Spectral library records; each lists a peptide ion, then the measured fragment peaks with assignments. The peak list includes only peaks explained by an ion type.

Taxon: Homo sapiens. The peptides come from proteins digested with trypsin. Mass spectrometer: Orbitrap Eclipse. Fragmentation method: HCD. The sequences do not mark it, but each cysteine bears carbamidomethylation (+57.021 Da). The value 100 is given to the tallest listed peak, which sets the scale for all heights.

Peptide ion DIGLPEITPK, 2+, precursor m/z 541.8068
129.102 9 y1-H2O+
201.123 100 a2+
229.118 22 b2+
244.165 19 y2+
286.139 30 b3+
458.295 10 y4+
684.386 52 y6+
854.499 29 y8+
Conf.: very strong

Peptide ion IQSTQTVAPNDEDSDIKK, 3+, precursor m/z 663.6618
129.103 31 y1-H2O+
130.087 15 y1-NH3+
147.113 24 y1+
212.103 25 internal PN
242.149 41 b2+
275.207 12 y2+
327.131 19 internal PND
388.292 15 y3+
580.772 51 y10++
581.272 63 y10++ isotope
590.346 17 y5+
616.288 26 y11++
641.325 16 b6-H2O+
642.312 13 b6-NH3+
705.381 17 y6+
834.430 19 y7+
1160.540 100 y10+
1231.570 47 y11+
Conf.: very strong